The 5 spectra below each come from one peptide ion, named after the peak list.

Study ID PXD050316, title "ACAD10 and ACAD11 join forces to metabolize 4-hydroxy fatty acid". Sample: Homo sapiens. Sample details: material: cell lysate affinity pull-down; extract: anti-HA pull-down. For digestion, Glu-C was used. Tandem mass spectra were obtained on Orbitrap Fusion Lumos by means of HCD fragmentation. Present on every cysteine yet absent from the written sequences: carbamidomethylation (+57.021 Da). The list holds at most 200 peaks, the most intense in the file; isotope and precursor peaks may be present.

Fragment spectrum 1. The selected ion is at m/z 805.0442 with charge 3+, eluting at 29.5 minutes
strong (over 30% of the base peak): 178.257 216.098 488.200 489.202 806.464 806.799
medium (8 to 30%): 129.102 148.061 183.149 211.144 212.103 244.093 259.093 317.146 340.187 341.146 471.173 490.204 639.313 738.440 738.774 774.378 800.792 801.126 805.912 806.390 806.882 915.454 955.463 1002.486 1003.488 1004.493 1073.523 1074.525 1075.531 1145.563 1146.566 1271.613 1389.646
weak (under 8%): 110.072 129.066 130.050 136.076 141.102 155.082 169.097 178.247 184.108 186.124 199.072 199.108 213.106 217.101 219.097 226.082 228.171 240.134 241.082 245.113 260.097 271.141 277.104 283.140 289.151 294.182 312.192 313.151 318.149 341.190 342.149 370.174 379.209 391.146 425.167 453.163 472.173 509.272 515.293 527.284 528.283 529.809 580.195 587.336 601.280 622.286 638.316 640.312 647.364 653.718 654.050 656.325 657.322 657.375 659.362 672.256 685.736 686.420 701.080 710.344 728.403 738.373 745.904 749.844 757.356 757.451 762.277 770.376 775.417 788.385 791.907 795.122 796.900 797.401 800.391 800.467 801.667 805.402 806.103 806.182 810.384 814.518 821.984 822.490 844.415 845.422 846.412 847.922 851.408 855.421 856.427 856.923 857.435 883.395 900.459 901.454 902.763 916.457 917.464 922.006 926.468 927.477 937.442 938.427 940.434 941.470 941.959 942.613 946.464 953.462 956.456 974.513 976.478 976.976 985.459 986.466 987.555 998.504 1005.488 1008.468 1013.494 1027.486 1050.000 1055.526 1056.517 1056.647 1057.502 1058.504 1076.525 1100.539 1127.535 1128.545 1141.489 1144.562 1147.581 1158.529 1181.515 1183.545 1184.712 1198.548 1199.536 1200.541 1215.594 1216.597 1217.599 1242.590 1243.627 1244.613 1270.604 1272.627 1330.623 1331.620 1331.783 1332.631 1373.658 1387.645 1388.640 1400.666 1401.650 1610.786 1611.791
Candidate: TNTPIEGNQAGDAAASARSLPNEE
Confidence: secure, 99%
Mods: none
Intensity explained: 34%
Species: Homo sapiens
Matched peaks: y1-H2O = 130.050 | y1 = 148.061 | b2-NH3 = 199.072 | b2 = 216.098 | b2+i = 217.101 | int AGD = 244.093 | y2-H2O = 259.093 | y2-H2O+i = 260.097 | y2 = 277.104 | a3 = 289.151 | int TPI-H2O = 294.182 | int TPI = 312.192 | int NTP = 313.151 | b3 = 317.146 | b3+i = 318.149 | int PIE = 340.187 | int PNE = 341.146 | int PIE+i = 341.190 | int PNE+i = 342.149 | y3 = 391.146 | y4-NH3 = 471.173 | y4-NH3+i = 472.173 | y4 = 488.200 | y4+i = 489.202 | y4+2i = 490.204 | b5-H2O = 509.272 | b5 = 527.284 | b5+i = 528.283 | y5 = 601.280 | b6-H2O = 638.316 | int PIEGNQ = 639.313 | int PIEGNQ+i = 640.312 | b6 = 656.325 | b6+i = 657.322 | y7 = 844.415 | y8 = 915.454 | y8+i = 916.457 | y8+2i = 917.464 | b9-H2O = 937.442 | b9-NH3 = 938.427 | y9-NH3 = 985.459 | y9-NH3+i = 986.466 | y9 = 1002.486 | b21-NH3^2 = 1003.488 | b10-H2O = 1008.468 | y10 = 1073.523 | y11-NH3 = 1127.535 | y11-NH3+i = 1128.545 | y11 = 1144.562 | b12-NH3 = 1181.515 | y12 = 1215.594 | y12+i = 1216.597 | y12+2i = 1217.599 | y13 = 1330.623 | y13+i = 1331.620 | y13+2i = 1332.631 | y14 = 1387.645 | y14+i = 1388.640

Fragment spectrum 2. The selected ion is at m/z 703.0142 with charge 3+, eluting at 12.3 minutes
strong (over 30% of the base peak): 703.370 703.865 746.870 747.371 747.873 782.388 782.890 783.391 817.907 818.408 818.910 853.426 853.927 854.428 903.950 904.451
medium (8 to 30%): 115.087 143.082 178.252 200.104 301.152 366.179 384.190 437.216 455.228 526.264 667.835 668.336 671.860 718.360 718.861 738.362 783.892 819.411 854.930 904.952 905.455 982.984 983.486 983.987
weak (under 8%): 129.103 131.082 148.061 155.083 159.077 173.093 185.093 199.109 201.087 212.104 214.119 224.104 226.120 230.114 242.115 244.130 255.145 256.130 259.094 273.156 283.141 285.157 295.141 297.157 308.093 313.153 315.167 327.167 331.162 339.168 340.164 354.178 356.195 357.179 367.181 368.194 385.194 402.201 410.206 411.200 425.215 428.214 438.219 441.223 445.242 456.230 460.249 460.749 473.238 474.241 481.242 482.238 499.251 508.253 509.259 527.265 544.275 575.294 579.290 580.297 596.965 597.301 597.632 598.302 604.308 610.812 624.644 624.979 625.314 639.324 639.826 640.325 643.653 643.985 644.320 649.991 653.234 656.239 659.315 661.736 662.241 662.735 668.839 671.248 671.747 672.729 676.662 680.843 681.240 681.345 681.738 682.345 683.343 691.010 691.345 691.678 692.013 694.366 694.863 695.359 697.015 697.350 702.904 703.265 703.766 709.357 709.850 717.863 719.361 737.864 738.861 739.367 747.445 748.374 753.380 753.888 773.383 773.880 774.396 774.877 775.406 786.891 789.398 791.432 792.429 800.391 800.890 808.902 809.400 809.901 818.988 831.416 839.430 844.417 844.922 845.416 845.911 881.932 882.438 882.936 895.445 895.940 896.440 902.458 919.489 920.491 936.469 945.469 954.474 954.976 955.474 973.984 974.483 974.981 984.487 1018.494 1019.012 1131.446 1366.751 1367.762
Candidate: AAGTTAAAGTGGATEQPPRHRE
Confidence: secure, 99%
Mods: none
Intensity explained: 78%
Species: Homo sapiens
Matched peaks: a2 = 115.087 | int GT-CO = 131.082 | b2 = 143.082 | y1 = 148.061 | int TA-H2O = 155.083 | int GT = 159.077 | int TA = 173.093 | b3 = 200.104 | int AGT-H2O = 212.104 | int AAA = 214.119 | int QP = 226.120 | int AGT = 230.114 | int TAA = 244.130 | a4 = 273.156 | b4-H2O = 283.141 | b4 = 301.152 | int TAAA = 315.167 | int AGTT = 331.162 | b5-H2O = 384.190 | b5-H2O+i = 385.194 | b5 = 402.201 | y3 = 441.223 | a6 = 445.242 | b6-H2O = 455.228 | b6-H2O+i = 456.230 | y7^2 = 460.249 | y7^2+i = 460.749 | b6 = 473.238 | b6+i = 474.241 | b7-H2O = 526.264 | b7-H2O+i = 527.265 | b7 = 544.275 | y9^2 = 575.294 | b8-H2O = 597.301 | b8-H2O+i = 598.302 | y10^2 = 610.812 | y11^2 = 639.324 | y11^2+i = 639.826 | y11^2+2i = 640.325 | y12-NH3^2 = 659.315 | y12^2 = 667.835 | y12^2+i = 668.336 | y12^2+2i = 668.839 | parent-H2O^3 = 697.015 | parent-H2O^3+i = 697.350 | y13-H2O^2 = 709.357 | y13-NH3^2 = 709.850 | y13^2 = 718.360 | y13^2+i = 718.861 | y13^2+2i = 719.361 | y14-H2O^2 = 737.864 | y14-NH3^2 = 738.362 | y14-NH3^2+i = 738.861 | y14-NH3^2+2i = 739.367 | y14^2 = 746.870 | y14^2+i = 747.371 | y14^2+2i = 747.873 | y14^2+3i = 748.374 | b10 = 773.383 | y15-NH3^2 = 773.880 | y6-NH3 = 774.396 | y6-NH3+i = 775.406 | y15^2 = 782.388 | y15^2+i = 782.890 | y15^2+2i = 783.391 | y15^2+3i = 783.892 | y6 = 791.432 | y6+i = 792.429 | y16-H2O^2 = 808.902 | y16-NH3^2 = 809.400 | y16-NH3^2+i = 809.901 | y16^2 = 817.907 | y16^2+i = 818.408 | y16^2+2i = 818.910 | y16^2+3i = 819.411 | y17-H2O^2 = 844.417 | y17-H2O^2+i = 844.922 | y17-H2O^2+2i = 845.416 | y17-H2O^2+3i = 845.911 | y17^2 = 853.426 | y17^2+i = 853.927 | y17^2+2i = 854.428 | y17^2+3i = 854.930 | y18-NH3^2 = 895.445 | y18-NH3^2+i = 895.940 | y18-NH3^2+2i = 896.440 | y18^2 = 903.950 | y18^2+i = 904.451 | y18^2+2i = 904.952 | y18^2+3i = 905.455 | y7 = 919.489 | y7+i = 920.491 | y19-H2O^2 = 945.469 | y19^2 = 954.474 | y19^2+i = 954.976 | y19^2+2i = 955.474 | y20-H2O^2 = 973.984 | y20-H2O^2+i = 974.483 | y20-H2O^2+2i = 974.981 | y20^2 = 982.984 | y20^2+i = 983.486 | y20^2+2i = 983.987 | y20^2+3i = 984.487

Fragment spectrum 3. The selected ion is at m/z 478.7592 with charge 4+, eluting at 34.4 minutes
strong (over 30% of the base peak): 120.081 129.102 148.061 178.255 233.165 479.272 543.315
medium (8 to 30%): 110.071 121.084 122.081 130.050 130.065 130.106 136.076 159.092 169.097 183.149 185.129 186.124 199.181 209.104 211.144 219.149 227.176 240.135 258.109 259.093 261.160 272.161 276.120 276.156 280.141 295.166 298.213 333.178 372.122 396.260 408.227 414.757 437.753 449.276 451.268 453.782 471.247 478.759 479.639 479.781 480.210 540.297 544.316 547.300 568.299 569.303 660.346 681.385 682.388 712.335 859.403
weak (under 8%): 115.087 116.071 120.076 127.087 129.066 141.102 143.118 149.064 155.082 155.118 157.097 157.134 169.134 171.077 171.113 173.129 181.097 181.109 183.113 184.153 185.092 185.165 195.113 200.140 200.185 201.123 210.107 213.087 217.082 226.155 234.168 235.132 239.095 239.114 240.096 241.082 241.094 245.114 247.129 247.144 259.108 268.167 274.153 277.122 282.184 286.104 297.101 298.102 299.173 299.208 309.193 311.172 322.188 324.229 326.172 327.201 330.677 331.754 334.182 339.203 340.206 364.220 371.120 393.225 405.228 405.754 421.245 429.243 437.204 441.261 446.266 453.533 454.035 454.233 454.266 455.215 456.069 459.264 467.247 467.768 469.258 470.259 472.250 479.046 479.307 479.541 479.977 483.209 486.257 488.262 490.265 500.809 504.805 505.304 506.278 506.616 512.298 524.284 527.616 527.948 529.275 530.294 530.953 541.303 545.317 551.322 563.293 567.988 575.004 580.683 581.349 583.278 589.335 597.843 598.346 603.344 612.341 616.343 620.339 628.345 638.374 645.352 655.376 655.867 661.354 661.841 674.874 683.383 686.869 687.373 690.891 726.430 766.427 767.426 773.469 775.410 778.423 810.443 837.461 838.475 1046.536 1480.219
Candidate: FLAHAPTKGLWM(ox)PLGKE
Confidence: probable, 95%
Mods: oxidation on M12
Intensity explained: 29%
Species: Homo sapiens
Matched peaks: Imm-H = 110.071 | Imm-F = 120.081 | Imm-F+i = 121.084 | y1-H2O = 130.050 | y1 = 148.061 | y1+i = 149.064 | Imm-W = 159.092 | a2 = 233.165 | a2+i = 234.168 | b4^2 = 235.132 | b2 = 261.160 | int PLG = 268.167 | y5^2 = 272.161 | y2 = 276.156 | int AHA = 280.141 | int KGL = 299.208 | int PTK-H2O = 309.193 | int LAH = 322.188 | int PTK = 327.201 | y3 = 333.178 | y3+i = 334.182 | int LAHA = 393.225 | int PLGK = 396.260 | b11^3 = 408.227 | a4 = 441.261 | y4 = 446.266 | b4 = 469.258 | parent^4 = 478.759 | y8-H2O^2 = 486.257 | a5 = 512.298 | y14^3 = 527.616 | y14^3+i = 527.948 | b5 = 540.297 | b5+i = 541.303 | y5 = 543.315 | y5+i = 544.316 | y5+2i = 545.317 | y12^2 = 686.869 | y12^2+i = 687.373 | y7-NH3 = 859.403 | y9 = 1046.536

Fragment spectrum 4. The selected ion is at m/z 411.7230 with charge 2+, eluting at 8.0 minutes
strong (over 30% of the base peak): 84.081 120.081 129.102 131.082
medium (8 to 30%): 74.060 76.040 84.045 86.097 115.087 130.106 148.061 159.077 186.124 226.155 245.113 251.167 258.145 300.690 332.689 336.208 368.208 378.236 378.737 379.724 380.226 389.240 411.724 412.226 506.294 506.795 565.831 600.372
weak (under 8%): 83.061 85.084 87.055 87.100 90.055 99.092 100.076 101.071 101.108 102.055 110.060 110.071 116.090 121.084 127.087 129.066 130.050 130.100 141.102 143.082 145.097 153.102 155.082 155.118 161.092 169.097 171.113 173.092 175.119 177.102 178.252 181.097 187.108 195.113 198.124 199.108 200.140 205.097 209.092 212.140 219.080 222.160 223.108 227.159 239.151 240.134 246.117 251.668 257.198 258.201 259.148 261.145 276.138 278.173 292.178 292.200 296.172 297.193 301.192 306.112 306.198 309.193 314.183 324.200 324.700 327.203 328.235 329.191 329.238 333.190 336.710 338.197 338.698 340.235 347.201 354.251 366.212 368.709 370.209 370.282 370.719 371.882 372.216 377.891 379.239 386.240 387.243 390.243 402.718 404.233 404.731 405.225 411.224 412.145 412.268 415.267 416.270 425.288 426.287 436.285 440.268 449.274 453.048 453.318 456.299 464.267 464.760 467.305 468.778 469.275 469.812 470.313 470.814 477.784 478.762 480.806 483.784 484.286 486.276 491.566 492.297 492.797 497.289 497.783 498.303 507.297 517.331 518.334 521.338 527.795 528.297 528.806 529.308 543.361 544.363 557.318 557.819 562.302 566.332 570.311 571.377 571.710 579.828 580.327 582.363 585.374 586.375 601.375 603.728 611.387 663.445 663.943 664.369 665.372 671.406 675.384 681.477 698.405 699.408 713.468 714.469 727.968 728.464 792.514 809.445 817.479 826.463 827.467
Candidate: SAM(ox)KKIE
Confidence: secure, 99%
Mods: oxidation on M3
Intensity explained: 34%
Matched peaks: Imm-E-H2O = 84.045 | Imm-K-NH3 = 84.081 | Imm-K-NH3+i = 85.084 | Imm-L/I = 86.097 | Imm-L/I+i = 87.100 | Imm-K = 101.108 | Imm-E = 102.055 | y1-H2O = 130.050 | a2 = 131.082 | y1 = 148.061 | b2 = 159.077 | b4-NH3^2 = 209.092 | y2 = 261.145 | y5-CH4SO^2 = 300.690 | y5-CH4SO^2+i = 301.192 | b3 = 306.112 | b6-H2O^2 = 329.191 | y5^2 = 332.689 | y5^2+i = 333.190 | y6-CH4SO^2 = 336.208 | y6-CH4SO^2+i = 336.710 | b6^2 = 338.197 | b6^2+i = 338.698 | y6^2 = 368.208 | y6^2+i = 368.709 | b4-CH4SO = 370.209 | int KKI = 370.282 | y3-NH3 = 372.216 | parent-CH4SO^2 = 379.724 | parent-CH4SO^2+i = 380.226 | y3 = 389.240 | y3+i = 390.243 | parent-H2O^2 = 402.718 | int M(ox)KK = 404.233 | parent^2 = 411.724 | parent^2+i = 412.226 | b5-CH4SO = 498.303 | y4 = 517.331 | y4+i = 518.334 | b5 = 562.302 | y5-CH4SO = 600.372 | y5-CH4SO+i = 601.375 | b6-CH4SO = 611.387 | y5 = 664.369 | y5+i = 665.372 | y6-CH4SO = 671.406 | b6 = 675.384

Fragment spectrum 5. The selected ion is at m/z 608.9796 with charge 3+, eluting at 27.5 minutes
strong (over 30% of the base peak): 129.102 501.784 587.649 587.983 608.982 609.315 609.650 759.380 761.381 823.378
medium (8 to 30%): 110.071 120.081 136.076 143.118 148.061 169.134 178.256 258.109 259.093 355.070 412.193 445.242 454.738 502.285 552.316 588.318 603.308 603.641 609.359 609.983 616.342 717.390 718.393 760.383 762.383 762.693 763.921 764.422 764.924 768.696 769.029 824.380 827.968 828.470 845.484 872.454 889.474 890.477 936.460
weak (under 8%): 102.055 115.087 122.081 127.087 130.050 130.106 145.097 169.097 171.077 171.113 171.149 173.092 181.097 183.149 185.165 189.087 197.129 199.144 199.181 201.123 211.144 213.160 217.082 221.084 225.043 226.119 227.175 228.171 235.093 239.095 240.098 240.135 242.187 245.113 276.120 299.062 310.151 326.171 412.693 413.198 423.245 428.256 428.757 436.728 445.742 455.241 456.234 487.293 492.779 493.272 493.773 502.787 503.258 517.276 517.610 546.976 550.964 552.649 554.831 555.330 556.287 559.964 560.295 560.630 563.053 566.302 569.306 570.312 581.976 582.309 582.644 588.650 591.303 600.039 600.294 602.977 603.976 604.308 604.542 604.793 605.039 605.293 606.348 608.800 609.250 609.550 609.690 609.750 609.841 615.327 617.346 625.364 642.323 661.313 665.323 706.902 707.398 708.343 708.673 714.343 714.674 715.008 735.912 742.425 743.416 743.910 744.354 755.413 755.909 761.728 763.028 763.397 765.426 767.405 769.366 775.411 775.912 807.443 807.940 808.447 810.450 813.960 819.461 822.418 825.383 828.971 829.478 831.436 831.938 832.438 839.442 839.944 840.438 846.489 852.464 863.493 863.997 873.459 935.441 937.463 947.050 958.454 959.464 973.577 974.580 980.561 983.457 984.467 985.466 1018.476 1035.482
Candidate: YQRLM(ox)DIKSRLEQE
Confidence: secure, 99%
Mods: oxidation on M5
Intensity explained: 46%
Species: Homo sapiens
Matched peaks: Imm-E = 102.055 | y1-H2O = 130.050 | Imm-Y = 136.076 | y1 = 148.061 | y2-H2O = 258.109 | y2-NH3 = 259.093 | y2 = 276.120 | b6^2 = 412.193 | b6^2+i = 412.693 | b6^2+2i = 413.198 | y7-NH3^2 = 436.728 | y7^2 = 445.242 | y7^2+i = 445.742 | y8-H2O^2 = 492.779 | y8-NH3^2 = 493.272 | y8-NH3^2+i = 493.773 | y8^2 = 501.784 | y8^2+i = 502.285 | y8^2+2i = 502.787 | parent-CH4SO^3 = 587.649 | parent-CH4SO^3+i = 587.983 | parent-CH4SO^3+2i = 588.318 | parent-CH4SO^3+3i = 588.650 | parent-H2O^3 = 602.977 | parent-NH3^3 = 603.308 | parent-NH3^3+i = 603.641 | parent-NH3^3+2i = 603.976 | parent-NH3^3+3i = 604.308 | parent^3 = 608.982 | parent^3+i = 609.315 | parent^3+2i = 609.650 | b5 = 708.343 | y6-NH3 = 744.354 | b6-CH4SO = 759.380 | b6-CH4SO+i = 760.383 | y6 = 761.381 | y6+i = 762.383 | y12^2 = 767.405 | b12^2 = 775.411 | b12^2+i = 775.912 | b6 = 823.378 | b6+i = 824.380 | b6+2i = 825.383 | y13^2 = 831.436 | y13^2+i = 831.938 | y13^2+2i = 832.438 | b13^2 = 839.442 | b13^2+i = 839.944 | y7-NH3 = 872.454 | y7-NH3+i = 873.459 | y7 = 889.474 | y7+i = 890.477 | b7 = 936.460 | b7+i = 937.463